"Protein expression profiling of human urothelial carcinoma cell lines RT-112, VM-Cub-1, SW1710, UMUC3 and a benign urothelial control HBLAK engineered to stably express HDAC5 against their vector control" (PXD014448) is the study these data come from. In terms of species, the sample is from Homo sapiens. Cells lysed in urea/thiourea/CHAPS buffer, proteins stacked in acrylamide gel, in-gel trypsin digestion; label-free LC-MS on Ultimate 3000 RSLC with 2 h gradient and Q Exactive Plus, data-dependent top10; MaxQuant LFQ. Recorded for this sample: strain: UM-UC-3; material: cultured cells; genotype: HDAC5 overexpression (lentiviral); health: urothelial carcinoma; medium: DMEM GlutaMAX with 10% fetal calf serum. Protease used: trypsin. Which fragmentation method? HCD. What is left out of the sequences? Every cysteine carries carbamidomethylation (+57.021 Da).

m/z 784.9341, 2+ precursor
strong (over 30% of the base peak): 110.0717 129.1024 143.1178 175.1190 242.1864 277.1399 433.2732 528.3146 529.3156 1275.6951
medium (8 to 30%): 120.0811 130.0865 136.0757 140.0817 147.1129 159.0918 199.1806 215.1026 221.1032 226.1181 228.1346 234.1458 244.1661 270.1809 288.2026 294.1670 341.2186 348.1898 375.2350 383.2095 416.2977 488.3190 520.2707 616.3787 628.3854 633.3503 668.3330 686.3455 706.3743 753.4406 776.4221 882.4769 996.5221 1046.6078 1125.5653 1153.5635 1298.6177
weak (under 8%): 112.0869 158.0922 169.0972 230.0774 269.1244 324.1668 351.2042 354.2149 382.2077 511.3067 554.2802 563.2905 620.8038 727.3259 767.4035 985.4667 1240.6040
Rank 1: HRPELIEYDKLR
Probability: 99%
Formula: C70H113N21O20
Share of listed intensity explained: 28%
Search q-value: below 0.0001
Organism: Homo sapiens
Precursor neutral mass: 1567.854 Da
Ion assignments:
  175.1190 y1
  288.2026 y2
  416.2977 y3
  1275.6951 y10
  294.1670 b2
  633.3503 b5
  1153.5635 b9
  158.0922 y1-NH3
  277.1399 b2-NH3
  1125.5653 a9
  776.4221 prec-NH3++
  110.0717 imm. H
  112.0869 imm. R-NH3
  136.0757 imm. Y